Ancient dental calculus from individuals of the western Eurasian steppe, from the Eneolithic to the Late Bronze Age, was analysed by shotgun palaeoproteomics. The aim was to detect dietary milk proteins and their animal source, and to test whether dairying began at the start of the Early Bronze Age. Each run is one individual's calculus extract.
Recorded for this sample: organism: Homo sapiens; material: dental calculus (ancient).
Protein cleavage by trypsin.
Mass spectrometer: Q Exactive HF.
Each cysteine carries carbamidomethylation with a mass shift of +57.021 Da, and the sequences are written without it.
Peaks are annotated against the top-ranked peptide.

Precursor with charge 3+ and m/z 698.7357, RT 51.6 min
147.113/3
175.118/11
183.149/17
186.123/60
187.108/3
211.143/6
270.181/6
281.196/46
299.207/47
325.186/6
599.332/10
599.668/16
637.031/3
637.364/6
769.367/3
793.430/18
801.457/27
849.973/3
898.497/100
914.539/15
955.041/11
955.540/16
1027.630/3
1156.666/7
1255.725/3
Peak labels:
  147.113 y1
  801.457 y7
  914.539 y8
  1027.630 y9
  1156.666 y10
  1255.725 y11
  793.430 y14²⁺
  849.973 y15²⁺
  898.497 y16²⁺
  599.332 y16³⁺
  955.041 y17²⁺
  637.031 y17³⁺
  186.123 b2
  299.207 b3
  281.196 b3-H2O
  183.149 internal LP-CO
  211.143 internal LP
  325.186 internal PIN
  599.668 y16³⁺+i
  637.364 y17³⁺+i
  955.540 y17²⁺+i
Top hit: GKLPINSEVEILGIREAQK - 0.70 / GKLPLNSEVEILGIREAQK - 0.25